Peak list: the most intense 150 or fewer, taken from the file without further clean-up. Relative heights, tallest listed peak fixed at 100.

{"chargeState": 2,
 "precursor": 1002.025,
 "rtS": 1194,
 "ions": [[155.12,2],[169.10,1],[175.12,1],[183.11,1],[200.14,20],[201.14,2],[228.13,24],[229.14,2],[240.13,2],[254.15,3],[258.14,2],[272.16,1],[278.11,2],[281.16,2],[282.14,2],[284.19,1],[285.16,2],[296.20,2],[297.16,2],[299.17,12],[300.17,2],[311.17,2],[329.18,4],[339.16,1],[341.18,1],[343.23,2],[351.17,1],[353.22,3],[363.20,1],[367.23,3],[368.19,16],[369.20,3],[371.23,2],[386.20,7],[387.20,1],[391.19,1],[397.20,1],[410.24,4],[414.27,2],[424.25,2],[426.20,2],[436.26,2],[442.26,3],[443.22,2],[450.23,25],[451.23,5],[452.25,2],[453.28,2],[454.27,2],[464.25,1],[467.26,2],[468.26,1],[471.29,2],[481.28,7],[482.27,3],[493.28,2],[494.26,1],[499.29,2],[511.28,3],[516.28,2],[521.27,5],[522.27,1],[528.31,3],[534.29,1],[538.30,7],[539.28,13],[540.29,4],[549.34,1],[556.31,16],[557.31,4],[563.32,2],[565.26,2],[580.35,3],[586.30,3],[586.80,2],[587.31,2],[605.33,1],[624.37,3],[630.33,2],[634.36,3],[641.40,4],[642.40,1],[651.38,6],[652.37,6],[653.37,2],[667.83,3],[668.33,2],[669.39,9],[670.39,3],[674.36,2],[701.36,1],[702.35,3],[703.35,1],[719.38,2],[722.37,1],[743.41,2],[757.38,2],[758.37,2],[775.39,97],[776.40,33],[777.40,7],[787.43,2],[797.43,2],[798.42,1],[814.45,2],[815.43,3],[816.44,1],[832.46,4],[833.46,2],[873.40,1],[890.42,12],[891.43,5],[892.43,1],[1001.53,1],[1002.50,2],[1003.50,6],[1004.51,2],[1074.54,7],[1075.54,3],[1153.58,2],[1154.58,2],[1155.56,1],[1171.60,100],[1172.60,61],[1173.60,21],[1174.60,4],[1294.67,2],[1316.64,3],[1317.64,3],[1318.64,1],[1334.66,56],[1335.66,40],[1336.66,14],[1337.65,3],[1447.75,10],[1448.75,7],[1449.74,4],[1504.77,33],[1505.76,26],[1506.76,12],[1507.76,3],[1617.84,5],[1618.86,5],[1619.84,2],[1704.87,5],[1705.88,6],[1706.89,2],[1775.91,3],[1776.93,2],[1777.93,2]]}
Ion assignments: 175.12 (y1 +R) | 363.20 (y3 +TS) | 450.23 (y4 +S) | 565.26 (y5 +D) | 775.39 (y7 +PL) | 890.42 (y8 +D) | 1074.54 (y10 +AI) | 1171.60 (y11 +P) | 586.30 (y11^2+) | 1334.66 (y12 +Y) | 667.83 (y12^2+) | 1447.75 (y13 +I) | 1504.77 (y14 +G) | 1617.84 (y15 +L) | 1704.87 (y16 +S) | 1775.91 (y17 +A) | 228.13 (b2 +NI) | 299.17 (b3 +A) | 386.20 (b4 +S) | 499.29 (b5 +L) | 556.31 (b6 +G) | 669.39 (b7 +I) | 832.46 (b8 +Y) | 757.38 (y7-H2O) | 758.37 (y7-NH3) | 873.40 (y8-NH3) | 1153.58 (y11-H2O) | 1316.64 (y12-H2O) | 281.16 (b3-H2O) | 282.14 (b3-NH3) | 368.19 (b4-H2O) | 481.28 (b5-H2O) | 538.30 (b6-H2O) | 539.28 (b6-NH3) | 651.38 (b7-H2O) | 652.37 (b7-NH3) | 814.45 (b8-H2O) | 815.43 (b8-NH3) | 200.14 (a2) | 528.31 (a6) | 641.40 (a7) | 169.10 (PA internal) | 240.13 (SLG-H2O internal) | 254.15 (IAS-H2O internal) | 258.14 (SLG internal) | 272.16 (IAS internal) | 284.19 (LGI internal) | 329.18 (ASLG internal) | 371.23 (SLGI internal) | 494.26 (PAIDP internal) | 201.14 (a2 isotope) | 229.14 (b2 isotope) | 300.17 (b3 isotope) | 369.20 (b4-H2O isotope) | 387.20 (b4 isotope) | 451.23 (y4 isotope) | 540.29 (b6-NH3 isotope) | 557.31 (b6 isotope) | 586.80 (y11^2+ isotope) | 642.40 (a7 isotope) | 653.37 (b7-NH3 isotope) | 668.33 (y12^2+ isotope) | 670.39 (b7 isotope) | 776.40 (y7 isotope) | 777.40 (y7 2nd isotope) | 816.44 (b8-NH3 isotope) | 833.46 (b8 isotope) | 891.43 (y8 isotope) | 892.43 (y8 2nd isotope) | 1075.54 (y10 isotope) | 1154.58 (y11-H2O isotope) | 1172.60 (y11 isotope) | 1173.60 (y11 2nd isotope) | 1174.60 (y11 3rd isotope) | 1317.64 (y12-H2O isotope) | 1318.64 (y12-H2O 2nd isotope) | 1335.66 (y12 isotope) | 1336.66 (y12 2nd isotope) | 1448.75 (y13 isotope) | 1449.74 (y13 2nd isotope) | 1505.76 (y14 isotope) | 1506.76 (y14 2nd isotope) | 1507.76 (y14 3rd isotope) | 1705.88 (y16 isotope) | 1706.89 (y16 2nd isotope)
Proposed peptides: {"NIASLGIYPAIDPLDSTSR": "confident"}
Mods: none
Explained intensity: 86%
Cleavages seen: 14 of 18
Order taken from the database: N1-I2, A10-I11, P13-L14, T17-S18

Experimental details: Conditions of this sample: organism: unclassified Chromatiaceae bacterium; strain: isolate SS13; material: cells. The peptides come from proteins digested with trypsin. Acquisition was done on Q Exactive HF.